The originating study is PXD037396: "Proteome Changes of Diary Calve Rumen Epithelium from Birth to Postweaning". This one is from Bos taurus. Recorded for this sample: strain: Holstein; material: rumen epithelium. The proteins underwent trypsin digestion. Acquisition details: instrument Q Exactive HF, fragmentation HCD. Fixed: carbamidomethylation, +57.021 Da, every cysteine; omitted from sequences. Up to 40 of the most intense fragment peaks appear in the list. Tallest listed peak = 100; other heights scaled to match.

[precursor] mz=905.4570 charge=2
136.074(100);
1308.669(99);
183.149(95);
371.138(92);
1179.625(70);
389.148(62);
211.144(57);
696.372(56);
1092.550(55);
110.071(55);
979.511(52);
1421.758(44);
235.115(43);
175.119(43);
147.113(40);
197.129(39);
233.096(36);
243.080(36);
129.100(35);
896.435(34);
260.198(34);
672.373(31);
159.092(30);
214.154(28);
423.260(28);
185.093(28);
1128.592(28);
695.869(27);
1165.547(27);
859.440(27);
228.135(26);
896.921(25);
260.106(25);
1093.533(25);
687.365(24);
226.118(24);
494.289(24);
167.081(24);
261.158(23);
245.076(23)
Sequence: EMQIESLNEELAYLK
Estimated confidence: 99%
Elemental formula: C79H128N18O28S
Precursor mass error: +7.1 ppm
Neutral mass: 1808.899 Da
Fragment assignments:
imm(Y): 136.07
y(1): 147.11
LN internal: 228.14
a(2): 233.10
b(2)-H2O: 243.08
MQ internal: 260.11
y(2): 260.20
b(3)-H2O: 371.14
b(3): 389.15
y(3): 423.26
parent-H2O^2: 896.44
y(8): 979.51
y(10): 1179.63
y(11): 1308.67
y(12): 1421.76